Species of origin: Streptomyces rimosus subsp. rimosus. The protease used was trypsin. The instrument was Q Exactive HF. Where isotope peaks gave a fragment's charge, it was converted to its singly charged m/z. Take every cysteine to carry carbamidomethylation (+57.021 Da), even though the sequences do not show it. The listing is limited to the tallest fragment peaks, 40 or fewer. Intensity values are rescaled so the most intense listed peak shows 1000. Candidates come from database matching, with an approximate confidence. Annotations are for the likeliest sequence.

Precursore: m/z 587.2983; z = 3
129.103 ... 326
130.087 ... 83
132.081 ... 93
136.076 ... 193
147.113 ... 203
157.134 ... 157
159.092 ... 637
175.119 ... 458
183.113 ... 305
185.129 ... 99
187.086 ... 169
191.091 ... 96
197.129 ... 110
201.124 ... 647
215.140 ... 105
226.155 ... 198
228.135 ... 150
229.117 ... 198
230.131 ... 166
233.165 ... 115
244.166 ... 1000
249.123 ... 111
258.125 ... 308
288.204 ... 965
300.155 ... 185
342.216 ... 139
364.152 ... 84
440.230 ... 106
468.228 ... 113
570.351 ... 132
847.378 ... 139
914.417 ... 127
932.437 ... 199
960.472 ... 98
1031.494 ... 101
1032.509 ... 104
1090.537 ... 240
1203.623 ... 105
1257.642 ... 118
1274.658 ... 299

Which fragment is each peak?
- 147.113: y1 +K
- 244.166: y2 +P
- 1090.537: y9
- 1203.623: y10 +I
- 1274.658: y11 +A
- 229.117: b2 +EV
- 300.155: b3 +A
- 129.103: y1-H2O
- 130.087: y1-NH3
- 226.155: y2-H2O
- 468.228: b4-H2O
- 960.472: b9-H2O
- 201.124: a2
- 157.134: internal-AI-CO
- 185.129: internal-AI
- 197.129: internal-VP
- 230.131: internal-AW-CO
- 258.125: internal-AW
- 136.076: Imm-Y
- 159.092: Imm-W

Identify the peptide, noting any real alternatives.
  EVAWAIGNHEFYVPK (confidence 99%)

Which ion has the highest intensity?
The peak at m/z 244.166 is y2: the last 2 residues (PK), charge 1+.